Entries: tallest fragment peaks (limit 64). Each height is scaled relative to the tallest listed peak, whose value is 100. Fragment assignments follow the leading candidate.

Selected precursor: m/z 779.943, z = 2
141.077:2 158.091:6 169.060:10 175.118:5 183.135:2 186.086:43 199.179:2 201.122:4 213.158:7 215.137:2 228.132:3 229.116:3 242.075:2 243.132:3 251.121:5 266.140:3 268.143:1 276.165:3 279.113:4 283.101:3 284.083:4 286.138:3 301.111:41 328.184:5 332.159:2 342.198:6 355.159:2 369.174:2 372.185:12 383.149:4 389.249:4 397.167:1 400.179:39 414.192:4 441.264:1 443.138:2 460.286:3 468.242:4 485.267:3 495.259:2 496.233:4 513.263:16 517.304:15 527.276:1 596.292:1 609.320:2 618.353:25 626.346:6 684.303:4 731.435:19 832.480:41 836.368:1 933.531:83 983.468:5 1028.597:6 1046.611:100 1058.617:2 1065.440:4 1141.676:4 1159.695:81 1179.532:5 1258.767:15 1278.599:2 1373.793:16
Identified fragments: {"175.118": "y1", "276.165": "y2", "389.249": "y3", "460.286": "y4", "517.304": "y5", "618.353": "y6", "731.435": "y7", "832.480": "y8", "933.531": "y9", "1046.611": "y10", "1159.695": "y11", "1258.767": "y12", "1373.793": "y13", "186.086": "b2", "301.111": "b3", "400.179": "b4", "513.263": "b5", "626.346": "b6", "1028.597": "y10-H2O", "1141.676": "y11-H2O", "169.060": "b2-NH3", "283.101": "b3-H2O", "284.083": "b3-NH3", "383.149": "b4-NH3", "495.259": "b5-H2O", "496.233": "b5-NH3", "609.320": "b6-NH3", "158.091": "a2", "372.185": "a4", "485.267": "a5", "213.158": "int VI", "215.137": "int LT", "286.138": "int ADV", "328.184": "int DVI"}
Peptide call: NADVILTTLTGALTR
Confidence in the match: 99%
Mods: none
Elemental formula: C67H119N19O23
Theoretical neutral mass: 1557.8726 Da
Explained intensity: 88%
Bond coverage: 13 of 14
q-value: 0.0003
Stretches of unproven order: N1-A2

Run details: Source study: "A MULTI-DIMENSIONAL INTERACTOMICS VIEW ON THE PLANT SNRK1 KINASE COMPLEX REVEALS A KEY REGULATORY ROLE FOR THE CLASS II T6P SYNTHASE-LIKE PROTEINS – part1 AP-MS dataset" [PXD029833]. Taxon: Arabidopsis thaliana. GSrhino tag affinity purification on IgG magnetic beads from total protein extracts (some with DSP cross-linking or digitonin, or TAP), on-bead or in-solution Trypsin/Lys-C digestion, label-free LC-MS/MS on LTQ Orbitrap Velos or Q Exactive. The enzyme used for digestion was trypsin.